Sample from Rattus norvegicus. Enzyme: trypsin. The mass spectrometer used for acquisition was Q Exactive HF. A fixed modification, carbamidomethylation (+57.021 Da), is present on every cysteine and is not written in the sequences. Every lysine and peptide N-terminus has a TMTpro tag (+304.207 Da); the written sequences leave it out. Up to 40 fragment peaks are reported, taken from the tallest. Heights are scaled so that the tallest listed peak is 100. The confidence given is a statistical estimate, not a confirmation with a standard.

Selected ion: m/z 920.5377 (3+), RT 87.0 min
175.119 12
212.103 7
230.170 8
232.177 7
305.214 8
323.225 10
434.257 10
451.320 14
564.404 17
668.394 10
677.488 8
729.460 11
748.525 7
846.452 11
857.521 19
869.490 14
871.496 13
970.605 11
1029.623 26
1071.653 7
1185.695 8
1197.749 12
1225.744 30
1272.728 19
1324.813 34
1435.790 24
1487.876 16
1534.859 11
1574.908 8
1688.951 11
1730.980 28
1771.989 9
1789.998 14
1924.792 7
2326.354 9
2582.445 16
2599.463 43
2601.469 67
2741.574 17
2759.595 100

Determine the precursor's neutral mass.
Multiplying (m/z − 1.00728) by 3 gives a neutral mass of 2758.591 Da.

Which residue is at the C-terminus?
R, arginine.

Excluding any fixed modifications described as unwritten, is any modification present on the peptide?
Yes, it bears deamidation on Q1.

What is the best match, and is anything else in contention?
Q[Deamidated]YKPVVYSNTIQSLAAIVR
Confidence in the match: confident, 99%

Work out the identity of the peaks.
y1 175.119, y7 729.460, y8 857.521, y9 970.605, y10 1071.653, y11 1185.695, y12 1272.728, y13 1435.790, y14 1534.859, y16 1730.980, y18 2326.354, b1 434.257, b3 1029.623, b5 1225.744, b6 1324.813, b7 1487.876, b8 1574.908, b9 1688.951, b10 1789.998, b10-H2O 1771.989, a5 1197.749, precursor 2759.595, intact tag 305.214

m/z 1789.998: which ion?
Identity of m/z 1789.998: b10 - the first 10 residues (QYKPVVYSNT), charge 1+.

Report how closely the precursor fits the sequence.
Referenced to the computed m/z of 920.5366, the error is +1.2 ppm.

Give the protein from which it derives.
Guanine nucleotide-binding protein G(o) subunit alpha (Gnao1, P59215), residues 68 to 86.